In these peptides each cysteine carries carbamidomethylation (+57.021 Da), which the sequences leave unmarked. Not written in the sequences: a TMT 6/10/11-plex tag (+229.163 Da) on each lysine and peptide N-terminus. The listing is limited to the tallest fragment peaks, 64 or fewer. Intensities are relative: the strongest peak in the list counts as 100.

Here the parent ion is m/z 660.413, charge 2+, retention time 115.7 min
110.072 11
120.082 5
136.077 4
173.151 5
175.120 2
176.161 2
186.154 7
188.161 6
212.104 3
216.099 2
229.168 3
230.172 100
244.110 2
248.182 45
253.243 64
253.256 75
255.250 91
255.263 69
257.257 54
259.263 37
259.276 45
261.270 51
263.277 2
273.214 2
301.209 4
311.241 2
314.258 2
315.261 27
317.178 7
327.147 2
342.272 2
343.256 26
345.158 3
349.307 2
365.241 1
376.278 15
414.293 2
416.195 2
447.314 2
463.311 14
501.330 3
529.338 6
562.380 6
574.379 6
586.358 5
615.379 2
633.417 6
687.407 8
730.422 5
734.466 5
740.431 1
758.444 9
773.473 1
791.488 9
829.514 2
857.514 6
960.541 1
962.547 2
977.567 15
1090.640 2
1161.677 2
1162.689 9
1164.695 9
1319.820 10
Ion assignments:
y(1) 376.278
y(2) 463.311
y(3) 562.380
y(4) 633.417
y(5) 734.466
y(6) 791.488
y(7) 977.567
b(1) 343.256
b(2) 529.338
b(3) 586.358
b(4) 687.407
b(5) 758.444
b(6) 857.514
y(6)-H2O 773.473
y(7)-NH3 960.541
b(5)-H2O 740.431
a(1) 315.261
a(6) 829.514
p 1319.820
intact tag 230.172
What it could be:
1. IWGTAVSK, probability 99%
Modified residues: only the fixed ones | Formula: C56[13C]8H104N12[15N]2O15 | Monoisotopic mass: 1318.8015 Da | Explained intensity: 29% | Cleavages seen: 7 of 7 | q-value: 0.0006 | Precursor neutral mass: 1318.811 Da | Stretches of unproven order: none

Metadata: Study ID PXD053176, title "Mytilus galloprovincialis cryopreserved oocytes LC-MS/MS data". The sample under study is from Mytilus galloprovincialis. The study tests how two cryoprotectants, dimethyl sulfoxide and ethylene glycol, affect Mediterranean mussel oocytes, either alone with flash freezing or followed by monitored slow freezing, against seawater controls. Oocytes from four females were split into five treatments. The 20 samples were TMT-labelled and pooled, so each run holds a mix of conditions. Recorded for this sample: material: oocytes; multiplexed conditions: seawater control, DMSO 1.5 M, ethylene glycol 1.5 M, each cryoprotectant with flash freezing or monitored slow freezing; fraction: 8. Cleaved with trypsin. Tandem mass spectra were obtained on LTQ Orbitrap Elite.